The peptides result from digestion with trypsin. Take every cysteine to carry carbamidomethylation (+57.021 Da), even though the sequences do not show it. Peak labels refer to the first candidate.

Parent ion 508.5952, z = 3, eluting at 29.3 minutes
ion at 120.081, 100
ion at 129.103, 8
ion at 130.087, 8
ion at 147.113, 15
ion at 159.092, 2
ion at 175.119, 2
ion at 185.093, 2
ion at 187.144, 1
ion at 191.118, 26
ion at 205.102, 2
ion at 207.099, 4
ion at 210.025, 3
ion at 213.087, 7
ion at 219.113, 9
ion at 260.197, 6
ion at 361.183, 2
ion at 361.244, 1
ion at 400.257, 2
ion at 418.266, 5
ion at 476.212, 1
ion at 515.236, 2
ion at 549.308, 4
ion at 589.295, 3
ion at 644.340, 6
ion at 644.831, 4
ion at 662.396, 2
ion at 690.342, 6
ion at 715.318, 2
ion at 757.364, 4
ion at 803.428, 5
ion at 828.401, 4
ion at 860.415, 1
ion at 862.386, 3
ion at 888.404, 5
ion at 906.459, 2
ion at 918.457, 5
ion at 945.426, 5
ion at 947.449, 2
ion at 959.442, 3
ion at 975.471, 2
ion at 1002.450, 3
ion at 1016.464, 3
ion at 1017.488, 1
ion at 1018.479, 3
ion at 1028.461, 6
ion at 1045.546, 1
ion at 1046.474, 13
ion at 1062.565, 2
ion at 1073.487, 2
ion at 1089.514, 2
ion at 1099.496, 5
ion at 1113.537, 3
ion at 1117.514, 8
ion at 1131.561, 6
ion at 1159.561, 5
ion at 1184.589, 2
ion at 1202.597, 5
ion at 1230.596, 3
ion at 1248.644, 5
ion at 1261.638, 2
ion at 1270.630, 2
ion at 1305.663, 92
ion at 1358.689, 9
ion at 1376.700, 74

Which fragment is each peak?
F immonium: 120.081
y(1)-H2O: 129.103
y(1)-NH3: 130.087
y(1): 147.113
W immonium: 159.092
a(2): 191.118
b(2): 219.113
y(2): 260.197
y(3): 361.244
y(4)-H2O: 400.257
y(4): 418.266
int. GWRD: 515.236
y(5): 549.308
y(6): 662.396
b(7): 862.386
y(8): 906.459
b(8): 975.471
y(9)-NH3: 1045.546
y(9): 1062.565
y(10): 1248.644
y(11): 1305.663
y(12)-H2O: 1358.689
y(12): 1376.700

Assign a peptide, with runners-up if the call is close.
1) FAGWRDELMGTIK - 99%

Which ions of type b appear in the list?
b2, b7 and b8.

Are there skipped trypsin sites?
The chain stayed uncut after R5, which makes 1.